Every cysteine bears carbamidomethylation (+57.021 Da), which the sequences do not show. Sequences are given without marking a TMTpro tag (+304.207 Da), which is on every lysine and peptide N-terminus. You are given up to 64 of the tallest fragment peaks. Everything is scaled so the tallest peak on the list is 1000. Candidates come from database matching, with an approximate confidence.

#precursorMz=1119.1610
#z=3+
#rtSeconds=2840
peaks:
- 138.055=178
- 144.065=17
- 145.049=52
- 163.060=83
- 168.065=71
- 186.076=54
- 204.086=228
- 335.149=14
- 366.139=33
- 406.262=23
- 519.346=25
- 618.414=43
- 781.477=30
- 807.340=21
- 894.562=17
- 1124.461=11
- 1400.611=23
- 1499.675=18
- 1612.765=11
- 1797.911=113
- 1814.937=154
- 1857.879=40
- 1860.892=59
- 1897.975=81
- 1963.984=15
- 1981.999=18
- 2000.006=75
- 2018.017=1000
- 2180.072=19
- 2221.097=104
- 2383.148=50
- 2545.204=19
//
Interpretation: TIVYLN(+1540.53)GSAQECR (90%)
Calculated mass: 3354.4602 Da
Mass error: +0.3 ppm
Cleavages seen: 7 of 12
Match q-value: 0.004
Taxon: Rattus norvegicus
Peak labels: ox HexNAc fragment 138.055, ox HexNAc fragment 144.065, ox HexNAc-2H2O 168.065, ox HexNAc-H2O 186.076, ox HexNAc 204.086, y2 335.149, ox HexHexNAc 366.139, b1 406.262, b2 519.346, b3 618.414, b4 781.477, y7 807.340, b5 894.562, Y0 1814.937, Y1 2018.017, Y2 2221.097, Y3 2383.148, Y4 2545.204

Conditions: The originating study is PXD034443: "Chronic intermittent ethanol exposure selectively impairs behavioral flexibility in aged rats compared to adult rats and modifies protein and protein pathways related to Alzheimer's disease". The specimen is from Rattus norvegicus. Conditions of this sample: material: hippocampus; time: aged (70 weeks old at start); tmt mix: ethanol gavage and water gavage rats; fraction: 24. Cleaved with trypsin. What were the spectra measured on? Q Exactive HF.